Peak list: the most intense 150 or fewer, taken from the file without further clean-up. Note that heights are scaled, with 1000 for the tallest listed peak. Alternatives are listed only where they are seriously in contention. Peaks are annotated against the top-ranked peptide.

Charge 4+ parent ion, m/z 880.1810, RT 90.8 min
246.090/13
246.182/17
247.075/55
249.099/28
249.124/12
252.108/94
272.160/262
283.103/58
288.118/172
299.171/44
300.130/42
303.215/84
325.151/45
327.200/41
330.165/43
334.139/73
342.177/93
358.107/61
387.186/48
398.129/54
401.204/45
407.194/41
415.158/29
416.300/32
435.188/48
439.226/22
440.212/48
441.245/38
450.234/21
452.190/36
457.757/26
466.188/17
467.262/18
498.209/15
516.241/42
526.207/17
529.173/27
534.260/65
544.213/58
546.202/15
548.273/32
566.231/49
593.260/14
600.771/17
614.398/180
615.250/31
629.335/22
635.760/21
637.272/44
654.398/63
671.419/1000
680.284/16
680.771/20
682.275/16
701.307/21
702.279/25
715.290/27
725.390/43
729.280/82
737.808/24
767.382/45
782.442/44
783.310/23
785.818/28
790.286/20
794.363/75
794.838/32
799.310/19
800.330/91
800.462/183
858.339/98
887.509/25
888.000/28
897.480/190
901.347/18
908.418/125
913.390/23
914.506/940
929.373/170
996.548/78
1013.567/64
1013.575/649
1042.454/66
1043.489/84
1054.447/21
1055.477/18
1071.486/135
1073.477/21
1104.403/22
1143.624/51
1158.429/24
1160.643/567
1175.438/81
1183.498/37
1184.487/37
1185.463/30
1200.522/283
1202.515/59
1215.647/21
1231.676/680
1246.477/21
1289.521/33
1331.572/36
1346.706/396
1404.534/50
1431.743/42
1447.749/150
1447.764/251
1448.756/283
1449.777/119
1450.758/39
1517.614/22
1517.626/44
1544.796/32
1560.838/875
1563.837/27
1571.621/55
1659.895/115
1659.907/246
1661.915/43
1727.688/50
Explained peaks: 247.075 [int. MD]; 252.108 [int. HN]; 272.160 [b3]; 288.118 [int. TDA]; 299.171 [int. IAN]; 300.130 [int. ANN]; 303.215 [y2]; 327.200 [int. NLV]; 330.165 [int. ITD]; 334.139 [int. DAF]; 342.177 [int. NNL]; 401.204 [int. ITDA]; 415.158 [int. DANN]; 416.300 [y3]; 435.188 [int. TDAF]; 439.226 [b5-H2O]; 440.212 [b5-NH3]; 441.245 [int. NNLV]; 452.190 [int. NAEH]; 457.757 [y8++]; 544.213 [int. EHNY]; 600.771 [b11++]; 614.398 [y5]; 654.398 [y6-NH3]; 671.419 [y6]; 715.290 [b13-NH3++]; 800.462 [y7]; 897.480 [y8-NH3]; 908.418 [b9]; 914.506 [y8]; 996.548 [y9-NH3]; 1013.575 [y9]; 1043.489 [a10]; 1071.486 [b10]; 1143.624 [y10-NH3]; 1160.643 [y10]; 1183.498 [b11-NH3]; 1200.522 [b11]; 1231.676 [y11]; 1331.572 [b12]; 1346.706 [y12]; 1447.749 [y13]; 1517.626 [b14]; 1560.838 [y14]; 1659.907 [y15]
Peptide: SAIANAEHNYEMDANNLVITDAFVNEGPTLKR
Confidence: very strong
Mods: none
Calculated monoisotopic mass: 3516.6943 Da
Error: +0.2 ppm
Explained intensity: 71%
Bond coverage: 19 of 31
Source protein: Large ribosomal subunit protein uL22 (rplV, A0A0B6ANF6)
Protein positions: 53-84
Protein's organism: Priestia megaterium
Residues the ladder does not order: S1-I3, A4-N9, D13-A14, N15-L17, P28-T29, K31-R32

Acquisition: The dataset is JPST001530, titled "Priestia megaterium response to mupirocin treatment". Taxonomy: Priestia megaterium NBRC 15308 = ATCC 14581. Recorded for this sample: strain: NBRC 15308 (ATCC 14581). The sample was digested using trypsin. Instrument for these spectra: Q Exactive.